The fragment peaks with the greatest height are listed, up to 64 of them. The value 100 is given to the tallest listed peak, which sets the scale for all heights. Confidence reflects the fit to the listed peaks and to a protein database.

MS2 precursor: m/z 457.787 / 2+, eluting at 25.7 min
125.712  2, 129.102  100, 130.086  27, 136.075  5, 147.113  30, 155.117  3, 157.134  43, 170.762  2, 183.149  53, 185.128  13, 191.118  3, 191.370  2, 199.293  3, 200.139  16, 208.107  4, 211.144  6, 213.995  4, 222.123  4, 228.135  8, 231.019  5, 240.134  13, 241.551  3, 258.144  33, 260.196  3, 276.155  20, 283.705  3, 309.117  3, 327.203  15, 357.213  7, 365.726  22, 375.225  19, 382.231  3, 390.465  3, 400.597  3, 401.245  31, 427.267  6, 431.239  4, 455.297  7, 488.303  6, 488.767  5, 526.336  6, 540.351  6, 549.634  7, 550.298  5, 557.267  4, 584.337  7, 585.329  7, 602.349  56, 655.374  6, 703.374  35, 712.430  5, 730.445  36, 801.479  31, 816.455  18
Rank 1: IAKNLVEK
ID confidence: 0.50
Also possible: LAKNLVEK (prob. 0.50)
The sequence fits with Ile and with Leu.
Annotation for the leading candidate: 129.102: y1-H2O, 602.349: y5, 157.134: a2, 730.445: y6, 258.144: y2-H2O, 401.245: y7^2+, 801.479: y7, 147.113: y1, 130.086: y1-NH3, 365.726: y6^2+, 276.155: y2, 375.225: y3, 200.139: int(AK), 327.203: int(NLV), 185.128: b2, 228.135: int(NL), 584.337: y5-H2O, 357.213: y3-H2O, 585.329: y5-NH3, 455.297: int(KNLV), 427.267: b4, 540.351: b5, 488.303: y4, 712.430: y6-H2O

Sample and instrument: The sample was taken from Homo sapiens. Proteins were proteolysed with trypsin. The fragments were produced by HCD.